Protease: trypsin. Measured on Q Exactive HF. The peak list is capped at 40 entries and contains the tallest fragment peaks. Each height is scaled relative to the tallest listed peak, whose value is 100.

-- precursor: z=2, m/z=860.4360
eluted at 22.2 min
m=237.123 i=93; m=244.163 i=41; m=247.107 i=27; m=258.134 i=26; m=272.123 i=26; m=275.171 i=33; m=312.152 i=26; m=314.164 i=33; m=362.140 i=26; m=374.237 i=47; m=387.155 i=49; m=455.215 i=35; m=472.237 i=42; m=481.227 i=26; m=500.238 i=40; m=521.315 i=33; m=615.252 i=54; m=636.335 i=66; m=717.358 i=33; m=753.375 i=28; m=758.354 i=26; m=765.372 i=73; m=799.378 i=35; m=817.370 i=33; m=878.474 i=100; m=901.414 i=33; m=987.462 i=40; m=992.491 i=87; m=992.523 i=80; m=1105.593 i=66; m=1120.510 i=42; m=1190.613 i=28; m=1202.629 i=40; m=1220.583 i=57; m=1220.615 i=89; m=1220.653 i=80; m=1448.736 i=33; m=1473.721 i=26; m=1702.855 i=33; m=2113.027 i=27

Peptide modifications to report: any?
None.

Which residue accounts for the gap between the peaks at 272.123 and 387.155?
The residue mass of aspartate (D) is 115.027, which matches the gap of 115.032.

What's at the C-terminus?
Lysine [K].

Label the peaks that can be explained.
y2 at 275.171, y3 at 374.237, y4 at 521.315, y5 at 636.335, y6 at 765.372, y7 at 878.474, y8 at 992.491, y9 at 1105.593, y10 at 1220.615, y12 at 1448.736, b3 at 272.123, b4 at 387.155, b5 at 500.238, b6 at 615.252, y10-H2O at 1202.629, a5 at 472.237

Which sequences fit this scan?
#1 GVDDLDLNLEDFVQK	confident

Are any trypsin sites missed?
Missed sites: 0.

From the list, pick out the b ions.
b3, b4, b5 and b6.

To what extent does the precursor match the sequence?
Expected m/z 860.4254; deviation +12.3 ppm.